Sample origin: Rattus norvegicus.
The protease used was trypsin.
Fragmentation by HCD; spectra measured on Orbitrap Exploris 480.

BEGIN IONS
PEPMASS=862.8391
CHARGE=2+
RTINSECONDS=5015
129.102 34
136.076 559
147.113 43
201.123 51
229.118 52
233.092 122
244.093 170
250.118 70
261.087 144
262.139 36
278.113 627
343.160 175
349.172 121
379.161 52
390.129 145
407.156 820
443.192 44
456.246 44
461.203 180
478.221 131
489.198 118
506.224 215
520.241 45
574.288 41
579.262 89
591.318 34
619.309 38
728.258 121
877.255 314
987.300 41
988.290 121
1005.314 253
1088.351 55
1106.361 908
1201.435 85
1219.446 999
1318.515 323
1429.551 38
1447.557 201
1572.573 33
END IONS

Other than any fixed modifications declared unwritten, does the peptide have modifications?
Yes, the peptide is modified: methylthio (MMTS) blocking on C8 and methylthio (MMTS) blocking on C9.

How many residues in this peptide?
14 residues.

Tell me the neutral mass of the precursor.
In daltons, 1723.664, from (m/z − 1.00728) × 2.

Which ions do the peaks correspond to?
147.113 y1 +K, 262.139 y2 +D, 349.172 y3 +S, 579.262 y5 +TE, 728.258 y6 +C[+45.9877], 877.255 y7 +C[+45.9877], 1005.314 y8 +Q, 1106.361 y9 +T, 1219.446 y10 +L, 1318.515 y11 +V, 1447.557 y12 +E, 278.113 b2 +YN, 407.156 b3 +E, 506.224 b4 +V, 619.309 b5 +L, 129.102 y1-H2O, 987.300 y8-H2O, 988.290 y8-NH3, 1088.351 y9-H2O, 1201.435 y10-H2O, 1429.551 y12-H2O, 261.087 b2-NH3, 390.129 b3-NH3, 489.198 b4-NH3, 250.118 a2, 379.161 a3, 591.318 a5, 201.123 int. EV-CO, 229.118 int. EV, 244.093 int. NE, 343.160 int. NEV, 456.246 int. NEVL, 136.076 immonium Y

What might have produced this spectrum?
{"YNEVLTQC[+45.9877]C[+45.9877]TESDK": "confident"}